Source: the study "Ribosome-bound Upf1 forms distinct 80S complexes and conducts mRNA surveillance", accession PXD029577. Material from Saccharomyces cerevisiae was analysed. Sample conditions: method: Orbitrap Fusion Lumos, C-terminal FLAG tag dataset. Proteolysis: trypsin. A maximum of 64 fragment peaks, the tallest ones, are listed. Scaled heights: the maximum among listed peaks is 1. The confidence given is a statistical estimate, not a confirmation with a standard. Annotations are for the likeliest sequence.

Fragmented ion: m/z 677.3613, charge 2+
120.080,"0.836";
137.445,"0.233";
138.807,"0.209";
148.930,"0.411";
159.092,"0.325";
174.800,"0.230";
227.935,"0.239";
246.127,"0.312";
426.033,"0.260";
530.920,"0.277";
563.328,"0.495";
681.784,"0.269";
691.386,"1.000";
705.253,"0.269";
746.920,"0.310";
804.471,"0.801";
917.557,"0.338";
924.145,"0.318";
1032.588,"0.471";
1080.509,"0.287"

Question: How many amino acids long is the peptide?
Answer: 11 residues in total.

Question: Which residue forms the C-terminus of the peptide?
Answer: R (arginine).

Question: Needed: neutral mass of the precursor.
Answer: Using (m/z − 1.00728) × 2, the mass is 1352.708 Da.

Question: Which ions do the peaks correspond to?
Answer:
* 563.328 = y(4)
* 691.386 = y(5)
* 804.471 = y(6)
* 917.557 = y(7)
* 1032.588 = y(8)
* 120.080 = immonium F

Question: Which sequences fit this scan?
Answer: SSFDLIQFIQR
Probability correct: 0.99
Next best: none

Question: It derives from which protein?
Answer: Probable phospholipid-transporting ATPase DNF3 (DNF3, Q12674), residues 708 to 718.

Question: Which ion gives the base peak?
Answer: The peak at m/z 691.386 belongs to y(5), i.e. the last 5 residues (QFIQR), charge 1+.